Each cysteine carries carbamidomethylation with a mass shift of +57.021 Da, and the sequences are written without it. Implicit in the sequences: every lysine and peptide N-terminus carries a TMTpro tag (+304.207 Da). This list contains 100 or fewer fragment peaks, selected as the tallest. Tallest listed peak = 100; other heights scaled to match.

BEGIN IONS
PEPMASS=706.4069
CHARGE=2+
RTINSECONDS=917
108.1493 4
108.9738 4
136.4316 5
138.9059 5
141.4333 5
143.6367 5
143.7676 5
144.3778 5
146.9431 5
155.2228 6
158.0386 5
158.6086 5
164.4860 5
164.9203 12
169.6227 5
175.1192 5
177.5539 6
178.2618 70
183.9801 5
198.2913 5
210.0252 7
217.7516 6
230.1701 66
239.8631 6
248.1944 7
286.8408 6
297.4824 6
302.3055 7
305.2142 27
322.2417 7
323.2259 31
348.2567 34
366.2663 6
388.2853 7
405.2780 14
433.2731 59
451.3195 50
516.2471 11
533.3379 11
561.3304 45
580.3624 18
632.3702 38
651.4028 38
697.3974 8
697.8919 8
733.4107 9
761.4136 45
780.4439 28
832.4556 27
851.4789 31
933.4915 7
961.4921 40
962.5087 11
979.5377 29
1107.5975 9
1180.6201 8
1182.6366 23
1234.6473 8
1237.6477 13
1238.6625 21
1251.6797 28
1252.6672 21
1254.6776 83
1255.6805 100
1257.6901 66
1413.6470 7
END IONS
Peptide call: QQAEAEK
ID confidence: 99%
Alternatives: nothing close
Formula: C48[13C]14H104N12[15N]4O20; Error: +2.0 ppm; Explained intensity: 41%; Backbone bonds with an ion: 6 of 6; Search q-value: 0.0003; Order not fixed by the main ion series: none
Peak labels:
intact tag: 305.21
a1: 405.28
b1: 433.27
y1: 451.32
a2: 533.34
b2: 561.33
y2: 580.36
b3: 632.37
y3: 651.40
prec-H2O++: 697.40
prec-NH3++: 697.89
b4: 761.41
y4: 780.44
b5: 832.46
y5: 851.48
a6: 933.49
b6: 961.49
y6-NH3: 962.51
y6: 979.54

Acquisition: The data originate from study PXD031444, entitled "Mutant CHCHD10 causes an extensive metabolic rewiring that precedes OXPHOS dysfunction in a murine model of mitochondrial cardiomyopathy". Sample: Mus musculus. Conditions of this sample: material: heart. Proteins were cut into peptides with trypsin. Spectra from Orbitrap Fusion Lumos, fragmentation method HCD.